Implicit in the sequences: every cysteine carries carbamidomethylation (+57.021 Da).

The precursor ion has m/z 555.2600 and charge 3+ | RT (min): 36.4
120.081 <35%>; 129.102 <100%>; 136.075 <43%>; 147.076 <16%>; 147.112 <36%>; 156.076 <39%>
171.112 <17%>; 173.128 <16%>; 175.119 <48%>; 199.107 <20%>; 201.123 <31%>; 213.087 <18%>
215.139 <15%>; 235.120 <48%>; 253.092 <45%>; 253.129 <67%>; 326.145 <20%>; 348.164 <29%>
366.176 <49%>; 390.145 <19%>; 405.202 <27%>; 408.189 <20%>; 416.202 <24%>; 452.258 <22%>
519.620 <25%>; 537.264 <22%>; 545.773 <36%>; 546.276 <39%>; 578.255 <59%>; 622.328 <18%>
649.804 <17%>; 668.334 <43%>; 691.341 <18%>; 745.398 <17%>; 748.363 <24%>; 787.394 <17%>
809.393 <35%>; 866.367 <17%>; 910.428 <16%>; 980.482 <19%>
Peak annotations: 156.08 -> y1; 235.12 -> y2-H2O; 253.09 -> b2; 253.13 -> y2; 348.16 -> b3-H2O; 366.18 -> b3; 408.19 -> y7++; 416.20 -> b8-H2O++; 452.26 -> y4; 578.26 -> b5; 649.80 -> y12++; 668.33 -> y6; 691.34 -> b6; 748.36 -> b7
First choice: HDIPDLGTM[Oxidation]SEAKPH
Est. probability: 0.99
Modifications: oxidation on M9; Elemental formula: C70H110N20O25S; Calculated mass: 1662.7672 Da; Precursor mass error: -5.4 ppm; Intensity explained: 41%; Cleavages seen: 10 of 14; From protein: U3 small nucleolar ribonucleoprotein protein IMP4 (IMP4, Q96G21); Residues: 171-185; Taxon: Homo sapiens; Order not fixed by the main ion series: H1-D2, P4-D5, S10-E11, A12-K13

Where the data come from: Derived from Homo sapiens. Conditions of this sample: material: cultured cells; medium: RPMI 1640 with 10% fetal calf serum. The fragments were produced by HCD.